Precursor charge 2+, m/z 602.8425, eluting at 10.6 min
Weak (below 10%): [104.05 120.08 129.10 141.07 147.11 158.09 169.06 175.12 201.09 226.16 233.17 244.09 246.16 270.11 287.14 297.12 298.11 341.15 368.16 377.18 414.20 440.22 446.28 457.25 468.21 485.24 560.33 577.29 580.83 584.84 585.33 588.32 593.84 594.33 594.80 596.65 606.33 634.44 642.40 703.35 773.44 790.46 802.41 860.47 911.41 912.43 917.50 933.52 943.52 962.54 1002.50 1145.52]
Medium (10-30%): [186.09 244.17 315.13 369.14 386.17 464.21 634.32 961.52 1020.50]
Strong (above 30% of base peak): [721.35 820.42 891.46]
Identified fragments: 104.05 = imm(M); 129.10 = y(1)-H2O; 147.11 = y(1); 226.16 = y(2)-H2O; 244.17 = y(2); 593.84 = parent-H2O²⁺; 594.33 = parent-NH3²⁺; 642.40 = b(6); 773.44 = b(7); 860.47 = b(8); 933.52 = a(9); 943.52 = b(9)-H2O; 961.52 = b(9)
Putative IDs: {"TRTAIVMSTPK": 0.90}
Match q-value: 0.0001; Source protein: AsnC-type helix-turn-helix domain protein (DEACI_1877, A0A8S0WNC4); Organism: Acididesulfobacillus acetoxydans; Stretches of unproven order: T1-V6

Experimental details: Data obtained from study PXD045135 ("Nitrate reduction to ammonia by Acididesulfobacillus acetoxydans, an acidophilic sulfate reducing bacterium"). Sampled organism(s): Acididesulfobacillus acetoxydans. Conditions of this sample: strain: DSM 29876; material: cells; medium: anoxic basal medium with glycerol and yeast extract; time: mid-exponential phase; treatment: sulfate as electron acceptor (20 mM sulfate). Cleavage enzyme: trypsin. The measurements used Orbitrap Exploris 480 as the mass spectrometer and HCD for fragmentation.